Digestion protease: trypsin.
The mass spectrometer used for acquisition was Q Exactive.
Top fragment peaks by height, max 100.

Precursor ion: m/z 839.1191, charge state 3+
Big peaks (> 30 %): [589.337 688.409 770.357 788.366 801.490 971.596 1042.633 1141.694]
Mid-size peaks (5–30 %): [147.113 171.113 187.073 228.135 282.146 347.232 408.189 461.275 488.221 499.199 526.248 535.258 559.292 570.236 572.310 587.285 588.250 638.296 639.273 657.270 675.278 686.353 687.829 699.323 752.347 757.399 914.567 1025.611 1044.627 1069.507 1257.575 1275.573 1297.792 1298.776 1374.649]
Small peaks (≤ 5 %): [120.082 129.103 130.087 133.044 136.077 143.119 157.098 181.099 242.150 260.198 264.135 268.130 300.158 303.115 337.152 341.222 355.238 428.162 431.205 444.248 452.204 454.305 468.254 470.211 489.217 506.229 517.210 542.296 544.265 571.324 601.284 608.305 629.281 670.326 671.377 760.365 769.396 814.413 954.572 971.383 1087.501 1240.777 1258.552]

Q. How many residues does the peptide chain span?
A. 25 residues in total.

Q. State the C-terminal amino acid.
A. Residue: lysine (K).

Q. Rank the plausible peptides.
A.
1) EGVC(cam)AASLPTTMGVVAGLLVQNSLK: 99%

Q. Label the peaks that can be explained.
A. [(129.103, "y1-H2O"), (130.087, "y1-NH3"), (133.044, "imm. C(cam)"), (143.119, "internal-VA-CO"), (147.113, "y1"), (157.098, "internal-GV"), (171.113, "internal-VA"), (187.073, "b2"), (228.135, "internal-VQ"), (242.150, "internal-AGL"), (260.198, "y2"), (268.130, "b3-H2O"), (282.146, "internal-PTT-H2O"), (300.158, "internal-PTT"), (303.115, "internal-C(cam)AA"), (341.222, "internal-LVQ"), (347.232, "y3"), (355.238, "internal-AGLL"), (428.162, "b4-H2O"), (444.248, "y4-NH3"), (454.305, "internal-LLVQ"), (461.275, "y4"), (488.221, "internal-PTTMG"), (489.217, "a5"), (499.199, "b5-H2O"), (517.210, "b5"), (570.236, "b6-H2O"), (571.324, "y5-H2O"), (572.310, "y5-NH3"), (588.250, "b6"), (589.337, "y5"), (657.270, "b7-H2O"), (671.377, "y6-NH3"), (675.278, "b7"), (688.409, "y6"), (770.357, "b8-H2O"), (788.366, "b8"), (801.490, "y7"), (914.567, "y8"), (954.572, "y9-NH3"), (971.596, "y9"), (1025.611, "y10-NH3"), (1042.633, "y10"), (1069.507, "b11-H2O"), (1087.501, "b11"), (1141.694, "y11"), (1240.777, "y12"), (1257.575, "b13-H2O"), (1275.573, "b13"), (1297.792, "y13"), (1374.649, "b14")]

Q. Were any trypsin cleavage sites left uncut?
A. None were missed.